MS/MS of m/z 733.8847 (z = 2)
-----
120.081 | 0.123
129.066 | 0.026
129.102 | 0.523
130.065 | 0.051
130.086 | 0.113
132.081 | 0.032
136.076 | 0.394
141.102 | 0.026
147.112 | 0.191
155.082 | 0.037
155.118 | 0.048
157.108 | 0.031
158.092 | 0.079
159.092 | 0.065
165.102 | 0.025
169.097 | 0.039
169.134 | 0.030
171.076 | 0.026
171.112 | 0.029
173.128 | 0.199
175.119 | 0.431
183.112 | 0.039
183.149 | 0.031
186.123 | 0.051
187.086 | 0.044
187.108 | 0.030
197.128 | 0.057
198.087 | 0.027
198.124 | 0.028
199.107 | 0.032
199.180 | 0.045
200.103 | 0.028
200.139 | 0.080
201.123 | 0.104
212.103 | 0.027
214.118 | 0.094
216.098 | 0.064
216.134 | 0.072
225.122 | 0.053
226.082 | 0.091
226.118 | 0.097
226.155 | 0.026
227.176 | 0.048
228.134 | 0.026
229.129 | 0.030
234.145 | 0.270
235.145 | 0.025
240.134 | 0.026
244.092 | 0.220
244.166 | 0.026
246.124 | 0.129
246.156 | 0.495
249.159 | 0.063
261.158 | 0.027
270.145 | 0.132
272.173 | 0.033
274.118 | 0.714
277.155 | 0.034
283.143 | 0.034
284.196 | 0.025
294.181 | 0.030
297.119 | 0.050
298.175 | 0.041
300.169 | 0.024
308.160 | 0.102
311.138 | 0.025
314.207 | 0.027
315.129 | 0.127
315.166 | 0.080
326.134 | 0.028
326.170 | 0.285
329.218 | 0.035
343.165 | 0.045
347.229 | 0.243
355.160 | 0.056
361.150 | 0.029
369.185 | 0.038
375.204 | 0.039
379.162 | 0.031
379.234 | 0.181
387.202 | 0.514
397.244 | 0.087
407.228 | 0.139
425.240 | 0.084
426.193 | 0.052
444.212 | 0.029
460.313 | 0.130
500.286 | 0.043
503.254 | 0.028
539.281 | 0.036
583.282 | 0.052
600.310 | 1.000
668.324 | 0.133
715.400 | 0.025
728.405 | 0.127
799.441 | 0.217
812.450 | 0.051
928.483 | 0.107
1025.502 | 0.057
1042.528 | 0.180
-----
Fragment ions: {"175.12": "y1", "246.16": "y2", "503.25": "y4", "600.31": "y5", "728.41": "y6", "799.44": "y7", "928.48": "y8", "1042.53": "y9", "225.12": "b2", "326.17": "b3", "425.24": "b4", "539.28": "b5", "668.32": "b6", "157.11": "y1-H2O", "158.09": "y1-NH3", "229.13": "y2-NH3", "583.28": "y5-NH3", "1025.50": "y9-NH3", "308.16": "b3-H2O", "407.23": "b4-H2O", "197.13": "a2", "298.18": "a3", "397.24": "a4", "297.12": "int. NEA-H2O", "314.21": "int. LTV", "315.13": "int. NEA", "315.17": "int. TVN", "355.16": "int. PQE", "444.21": "int. TVNE"}
Putative peptide: [Gln->pyro-Glu]-QLTVNEAKPQEAR
Match confidence: 0.99
Mass error: +1.6 ppm; Bond coverage: 10 of 12; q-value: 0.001; Precursor neutral mass: 1465.755 Da; Residues the ladder does not order: Q1-L2, Q10-E11

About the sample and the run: Long-term metaproteomics, resolved with metagenomes, was combined with ex situ kinetic tests to study the ecophysiology of a nitrous oxide (N2O)-emitting wastewater treatment plant community across seasons. The aim was to find the environmental and operational triggers of nitrification imbalance that lead to N2O emissions. Runs are activated sludge biomass samples collected over time. Sample conditions: organism: wastewater treatment plant microbial community; extract: total protein, tryptic peptides. The digest was prepared with trypsin. How were the spectra acquired? On Q Exactive Plus, using HCD.